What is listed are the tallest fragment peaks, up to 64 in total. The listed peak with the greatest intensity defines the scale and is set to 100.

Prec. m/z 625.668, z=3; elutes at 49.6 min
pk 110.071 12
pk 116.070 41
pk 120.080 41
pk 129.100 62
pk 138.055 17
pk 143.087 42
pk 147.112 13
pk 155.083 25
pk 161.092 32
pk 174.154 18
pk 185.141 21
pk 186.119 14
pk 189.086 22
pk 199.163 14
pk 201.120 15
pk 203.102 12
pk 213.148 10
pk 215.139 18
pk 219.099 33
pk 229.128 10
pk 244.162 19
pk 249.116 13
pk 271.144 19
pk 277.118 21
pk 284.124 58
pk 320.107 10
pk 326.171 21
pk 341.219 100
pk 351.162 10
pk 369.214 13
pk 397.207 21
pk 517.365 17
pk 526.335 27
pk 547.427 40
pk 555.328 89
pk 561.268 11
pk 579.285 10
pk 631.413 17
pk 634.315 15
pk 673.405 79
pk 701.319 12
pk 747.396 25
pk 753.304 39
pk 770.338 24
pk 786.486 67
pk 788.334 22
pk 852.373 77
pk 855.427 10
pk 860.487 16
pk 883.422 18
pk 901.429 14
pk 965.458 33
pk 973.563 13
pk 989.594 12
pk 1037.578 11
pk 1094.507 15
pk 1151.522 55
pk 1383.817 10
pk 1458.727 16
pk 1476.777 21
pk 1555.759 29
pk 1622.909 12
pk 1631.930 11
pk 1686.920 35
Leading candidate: STPIDLDM[Oxidation]SILFGKPPK
Confidence: 99%
Other candidates: none found
Mods: oxidation on M8
Monoisotopic mass: 1873.9859 Da
Share of listed intensity explained: 30%
Cleavages seen: 8 of 16
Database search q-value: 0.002
Fragment ions: Imm-F (120.080), y1 (147.112), a2 (161.092), b2 (189.086), y2 (244.162), PID internal (326.171), y3 (341.219), y5 (526.335), y6 (673.405), PIDLDM[Oxidation] internal (701.319), y7 (786.486), y13 (1476.777), y15-CH4SO (1622.909), y15 (1686.920)

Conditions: For digestion, trypsin was used.